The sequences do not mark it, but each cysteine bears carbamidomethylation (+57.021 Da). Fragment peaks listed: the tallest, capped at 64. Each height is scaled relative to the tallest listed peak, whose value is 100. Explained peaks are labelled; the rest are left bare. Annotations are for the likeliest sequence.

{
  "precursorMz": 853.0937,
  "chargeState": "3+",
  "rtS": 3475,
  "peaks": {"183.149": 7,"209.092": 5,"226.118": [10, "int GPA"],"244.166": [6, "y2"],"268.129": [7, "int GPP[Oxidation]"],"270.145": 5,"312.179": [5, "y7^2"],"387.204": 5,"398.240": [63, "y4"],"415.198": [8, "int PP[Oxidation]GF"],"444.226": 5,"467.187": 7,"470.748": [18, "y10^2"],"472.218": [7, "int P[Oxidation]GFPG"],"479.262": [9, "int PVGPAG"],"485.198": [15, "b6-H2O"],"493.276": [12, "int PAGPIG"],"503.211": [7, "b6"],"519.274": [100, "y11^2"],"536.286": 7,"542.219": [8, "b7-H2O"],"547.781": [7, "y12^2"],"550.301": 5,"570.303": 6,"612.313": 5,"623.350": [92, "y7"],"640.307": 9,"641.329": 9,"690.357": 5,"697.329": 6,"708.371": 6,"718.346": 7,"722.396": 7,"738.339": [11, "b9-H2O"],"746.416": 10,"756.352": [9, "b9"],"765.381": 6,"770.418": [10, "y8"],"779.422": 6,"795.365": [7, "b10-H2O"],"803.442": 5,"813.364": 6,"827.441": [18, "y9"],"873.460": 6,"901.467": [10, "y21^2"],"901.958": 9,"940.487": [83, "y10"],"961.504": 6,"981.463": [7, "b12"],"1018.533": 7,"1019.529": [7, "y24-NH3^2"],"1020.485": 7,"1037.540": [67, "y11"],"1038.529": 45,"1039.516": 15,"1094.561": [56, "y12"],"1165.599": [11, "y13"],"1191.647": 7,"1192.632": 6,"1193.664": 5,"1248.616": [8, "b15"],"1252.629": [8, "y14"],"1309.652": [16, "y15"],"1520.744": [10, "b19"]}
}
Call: GSDGSVGPVGPAGPIGSAGPP[Oxidation]GFPGAPGPK (probable, 90%)
Intensity explained: 74%
Bond coverage: 14 of 29
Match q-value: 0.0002
From protein: Collagen alpha-2(I) chain (COL1A2, P08123)
Organism: Homo sapiens
Residues the ladder does not order: G1-V6, G7-V9, G10-A12, G13-I15, P24-A26, P27-G28, P29-K30

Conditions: Derived from Homo sapiens. Recorded for this sample: material: dermis (de-epithelialized skin); extract: 4 M guanidine hydrochloride (integral ECM fraction). The peptides come from proteins digested with trypsin. Acquisition instrument: Q Exactive.